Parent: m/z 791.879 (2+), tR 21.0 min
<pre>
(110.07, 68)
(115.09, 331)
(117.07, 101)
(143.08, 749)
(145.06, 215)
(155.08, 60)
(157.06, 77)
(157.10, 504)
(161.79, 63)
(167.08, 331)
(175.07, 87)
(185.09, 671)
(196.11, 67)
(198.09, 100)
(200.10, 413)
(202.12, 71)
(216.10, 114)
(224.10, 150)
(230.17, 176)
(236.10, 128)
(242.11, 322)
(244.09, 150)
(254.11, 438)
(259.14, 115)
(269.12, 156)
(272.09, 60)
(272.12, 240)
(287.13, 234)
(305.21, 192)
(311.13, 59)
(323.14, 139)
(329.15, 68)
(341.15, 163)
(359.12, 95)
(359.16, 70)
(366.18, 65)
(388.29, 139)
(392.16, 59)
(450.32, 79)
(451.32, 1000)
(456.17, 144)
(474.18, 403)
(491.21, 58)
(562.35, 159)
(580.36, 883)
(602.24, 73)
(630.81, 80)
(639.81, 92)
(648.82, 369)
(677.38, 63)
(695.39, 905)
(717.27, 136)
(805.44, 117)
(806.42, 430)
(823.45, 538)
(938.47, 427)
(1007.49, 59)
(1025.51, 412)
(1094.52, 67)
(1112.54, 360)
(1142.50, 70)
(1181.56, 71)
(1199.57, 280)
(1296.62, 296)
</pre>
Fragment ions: 451.32 [y1 +K[+304.2071]]; 580.36 [y2 +E]; 695.39 [y3 +D]; 823.45 [y4 +Q]; 938.47 [y5 +D]; 1025.51 [y6 +S]; 1112.54 [y7 +S]; 1199.57 [y8 +S]; 1296.62 [y9 +P]; 648.82 [y9²⁺]; 143.08 [b2 +AA]; 200.10 [b3 +G]; 287.13 [b4 +S]; 562.35 [y2-H2O]; 677.38 [y3-H2O]; 805.44 [y4-H2O]; 806.42 [y4-NH3]; 1007.49 [y6-H2O]; 1094.52 [y7-H2O]; 1181.56 [y8-H2O]; 639.81 [y9-H2O²⁺]; 269.12 [b4-H2O]; 366.18 [b5-H2O]; 115.09 [a2]; 259.14 [a4]; 117.07 [internal GS-CO]; 145.06 [internal GS]; 157.06 [internal SS-H2O]; 157.10 [internal SP-CO]; 167.08 [internal SP-H2O]; 175.07 [internal SS]; 185.09 [internal SP]; 198.09 [internal AGS-H2O]; 216.10 [internal AGS]; 224.10 [internal GSP-H2O]; 242.11 [internal GSP]; 244.09 [internal DQ]; 254.11 [internal SPS-H2O]; 272.12 [internal SPS]; 329.15 [internal GSPS]; 359.12 [internal DQD]; 359.16 [internal SPSS]; 474.18 [internal PSSSD]; 602.24 [internal PSSSDQ]; 305.21 [tag ion]
Best hit: AAGSPSSSDQDEK[+304.2071] (very strong, 99%)
Protein match: Protein PRRC2C (PRRC2C, Q9Y520); Organism: Homo sapiens; Neutral mass: 1581.743 Da; Residues whose order the peaks leave open: none

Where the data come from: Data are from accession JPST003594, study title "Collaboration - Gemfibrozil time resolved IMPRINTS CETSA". Organism of origin: Homo sapiens. Sample details: strain: PC3; fraction: 12. The proteins had been digested by trypsin. These are HCD spectra acquired on Q Exactive.